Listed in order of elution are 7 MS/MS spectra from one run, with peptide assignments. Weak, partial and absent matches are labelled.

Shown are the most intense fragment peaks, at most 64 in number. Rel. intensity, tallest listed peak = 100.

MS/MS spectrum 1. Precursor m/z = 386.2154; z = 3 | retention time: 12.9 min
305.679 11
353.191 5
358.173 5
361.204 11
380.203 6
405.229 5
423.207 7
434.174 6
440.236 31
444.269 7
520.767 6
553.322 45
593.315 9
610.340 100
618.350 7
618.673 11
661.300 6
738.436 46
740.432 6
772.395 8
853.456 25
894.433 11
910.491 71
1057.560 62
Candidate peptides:
- VFGDKGIH[+57.0215]AR 70%
- anything else 30%
Observed mass: 1155.624 Da
Peak assignments: 305.679 y5++ | 353.191 y9+++ | 358.173 internal-GDKG | 361.204 y6-NH3++ | 380.203 prec-H2O+++ | 423.207 y3-NH3 | 440.236 y3 | 520.767 y9-NH3++ | 553.322 y4 | 593.315 y5-NH3 | 610.340 y5 | 738.436 y6 | 853.456 y7 | 894.433 b8-NH3 | 910.491 y8 | 1057.560 y9

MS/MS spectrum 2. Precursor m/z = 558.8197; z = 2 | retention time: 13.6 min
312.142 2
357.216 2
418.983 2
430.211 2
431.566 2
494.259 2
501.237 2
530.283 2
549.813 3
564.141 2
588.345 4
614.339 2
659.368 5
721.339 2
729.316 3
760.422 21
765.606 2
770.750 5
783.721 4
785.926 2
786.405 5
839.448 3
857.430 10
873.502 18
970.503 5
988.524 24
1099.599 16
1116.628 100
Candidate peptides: unknown
Observed mass: 1115.625 Da

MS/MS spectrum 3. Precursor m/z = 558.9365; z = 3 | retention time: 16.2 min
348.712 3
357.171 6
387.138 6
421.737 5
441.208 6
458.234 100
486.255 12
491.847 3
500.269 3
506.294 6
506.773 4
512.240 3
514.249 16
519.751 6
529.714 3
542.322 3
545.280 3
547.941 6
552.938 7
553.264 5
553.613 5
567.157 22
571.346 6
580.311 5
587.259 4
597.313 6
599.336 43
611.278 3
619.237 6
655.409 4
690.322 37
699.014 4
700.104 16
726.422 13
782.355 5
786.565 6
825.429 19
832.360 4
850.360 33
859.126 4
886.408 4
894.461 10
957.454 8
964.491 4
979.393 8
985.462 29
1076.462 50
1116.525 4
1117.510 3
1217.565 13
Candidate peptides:
- IKD[+14.0157]EVPEC[+57.0215]MTPGER 45%
- IKDE[+14.0157]VPEC[+57.0215]MTPGER 25%
- IK[+14.0157]DEVPEC[+57.0215]MTPGER 20%
Positional isomers that this scan does not fully resolve.
Observed mass: 1673.788 Da
Peak assignments, assuming the first: 441.208 y4-NH3 | 458.234 y4 | 486.255 internal-KD[+14.0157]EV | 500.269 b4 | 529.714 y9-H2O++ | 552.938 prec-H2O+++ | 553.264 prec-NH3+++ | 571.346 a5 | 599.336 b5 | 690.322 y6 | 825.429 b7 | 850.360 y7 | 979.393 y8 | 985.462 b8 | 1076.462 y9 | 1116.525 b9 | 1217.565 b10

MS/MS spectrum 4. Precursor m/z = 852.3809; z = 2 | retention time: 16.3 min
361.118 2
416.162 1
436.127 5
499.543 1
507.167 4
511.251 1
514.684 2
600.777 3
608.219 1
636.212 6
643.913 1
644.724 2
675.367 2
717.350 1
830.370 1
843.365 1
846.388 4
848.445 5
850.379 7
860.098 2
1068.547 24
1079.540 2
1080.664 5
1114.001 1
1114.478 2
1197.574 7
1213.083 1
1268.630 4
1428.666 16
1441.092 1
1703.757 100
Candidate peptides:
- [+57.0215]-AM[+15.9949]C[+57.0215]AEPAC[+57.0215]HTLIEK 40%
- anything else 60%
Observed mass: 1702.747 Da
Peak assignments: 361.118 internal-C[+57.0215]AE | 436.127 b3 | 507.167 b4 | 608.219 a5 | 636.212 b5 | 843.365 prec-H2O++ | 1068.547 y9 | 1197.574 y10 | 1268.630 y11 | 1428.666 y12 | 1703.757 prec

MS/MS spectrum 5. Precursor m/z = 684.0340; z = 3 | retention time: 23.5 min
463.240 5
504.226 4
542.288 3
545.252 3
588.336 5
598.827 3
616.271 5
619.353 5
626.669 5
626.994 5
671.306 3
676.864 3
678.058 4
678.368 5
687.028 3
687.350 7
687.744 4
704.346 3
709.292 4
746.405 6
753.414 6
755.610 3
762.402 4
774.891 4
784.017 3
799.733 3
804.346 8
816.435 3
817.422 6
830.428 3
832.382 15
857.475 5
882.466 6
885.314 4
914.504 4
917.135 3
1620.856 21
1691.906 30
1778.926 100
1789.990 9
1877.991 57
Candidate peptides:
- ATVSADLDFSKVN[+0.9840]LAELQK 60%
- anything else 40%
Observed mass: 2049.080 Da
Peak assignments: 545.252 b6 | 588.336 y5 | 626.669 y17+++ | 753.414 y13++ | 816.435 y7 | 1620.856 y14 | 1691.906 y15 | 1778.926 y16 | 1877.991 y17

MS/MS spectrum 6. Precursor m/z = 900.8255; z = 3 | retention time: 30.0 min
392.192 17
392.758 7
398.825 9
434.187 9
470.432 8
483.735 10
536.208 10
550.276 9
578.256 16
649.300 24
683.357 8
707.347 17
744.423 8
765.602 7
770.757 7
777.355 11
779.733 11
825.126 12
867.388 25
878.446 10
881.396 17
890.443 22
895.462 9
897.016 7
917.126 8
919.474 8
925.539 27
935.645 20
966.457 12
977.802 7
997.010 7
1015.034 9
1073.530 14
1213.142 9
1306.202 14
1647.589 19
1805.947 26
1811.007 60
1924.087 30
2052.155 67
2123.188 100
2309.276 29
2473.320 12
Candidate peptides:
- IDYWAQINVAE[+14.0157]ILAQSAAELKPSR 15%
- IDYWAQINVAEILAQSAAE[+14.0157]LKPSR 15%
- IDYWAQINVAEILAQSAAELK[+14.0157]PSR 10%
- anything else 60%
Positional isomers that this scan does not fully resolve.
Observed mass: 2699.455 Da
Peak assignments, assuming the first: 578.256 b4 | 649.300 b5 | 777.355 b6 | 890.443 b7 | 1811.007 y17 | 1924.087 y18 | 2052.155 y19 | 2123.188 y20 | 2309.276 y21

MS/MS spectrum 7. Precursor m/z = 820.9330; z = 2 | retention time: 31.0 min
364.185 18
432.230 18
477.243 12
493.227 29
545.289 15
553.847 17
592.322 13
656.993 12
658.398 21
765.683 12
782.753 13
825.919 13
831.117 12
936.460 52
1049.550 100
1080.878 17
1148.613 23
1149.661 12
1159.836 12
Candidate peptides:
- SYLEVLD[+14.0157]YVIGEAR 25%
- SYLEVLDYVIGE[+14.0157]AR 15%
- anything else 60%
Positional isomers that this scan does not fully resolve.
Observed mass: 1639.851 Da
Peak assignments, assuming the first: 364.185 b3 | 493.227 b4 | 1049.550 y9 | 1148.613 y10

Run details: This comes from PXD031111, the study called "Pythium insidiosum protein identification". The sample under study is from Pythium sp. PV So7. Sample conditions: strain: Pi-S; material: cell-free culture filtrate; medium: Sabouraud dextrose broth; time: 7 days; treatment: 37 °C (body temperature). The peptides come from proteins digested with trypsin. Instrument = Bruker Daltonics micrOTOF series.